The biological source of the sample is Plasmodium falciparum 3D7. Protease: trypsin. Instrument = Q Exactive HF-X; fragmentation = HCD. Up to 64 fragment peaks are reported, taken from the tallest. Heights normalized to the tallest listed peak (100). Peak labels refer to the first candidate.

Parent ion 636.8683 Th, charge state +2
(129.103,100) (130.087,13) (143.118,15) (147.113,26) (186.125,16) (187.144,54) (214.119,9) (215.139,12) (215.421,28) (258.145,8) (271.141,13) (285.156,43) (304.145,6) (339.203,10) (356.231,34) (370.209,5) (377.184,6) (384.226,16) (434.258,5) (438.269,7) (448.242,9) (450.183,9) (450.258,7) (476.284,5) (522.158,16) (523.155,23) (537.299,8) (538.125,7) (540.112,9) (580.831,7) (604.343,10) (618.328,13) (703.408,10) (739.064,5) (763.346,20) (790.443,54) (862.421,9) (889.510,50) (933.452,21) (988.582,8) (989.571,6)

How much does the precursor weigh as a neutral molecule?
Neutral mass = 2 × (m/z − 1.00728) = 1271.722 Da.

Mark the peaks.
147.113	y1 +K
476.284	y4 +SNK
604.343	y5 +Q
703.408	y6 +V
790.443	y7 +S
889.510	y8 +V
988.582	y9 +V
285.156	b3 +IGN
384.226	b4 +V
129.103	y1-H2O
130.087	y1-NH3
143.118	a2
356.231	a4
271.141	int. GNV
370.209	int. GNVV

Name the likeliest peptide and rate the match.
IGNVVSVQSNKK 0.99

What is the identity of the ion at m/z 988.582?
m/z 988.582, ion y9, the last 9 residues (VVSVQSNKK), charge 1+.

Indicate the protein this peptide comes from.
Eukaryotic translation initiation factor 5B (PF3D7_0607000, C6KSR8), residues 895 to 906.

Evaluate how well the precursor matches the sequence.
Theory gives m/z 636.8672; the error is then +1.8 ppm.

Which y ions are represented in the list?
y1, y4, y5, y6, y7, y8 and y9.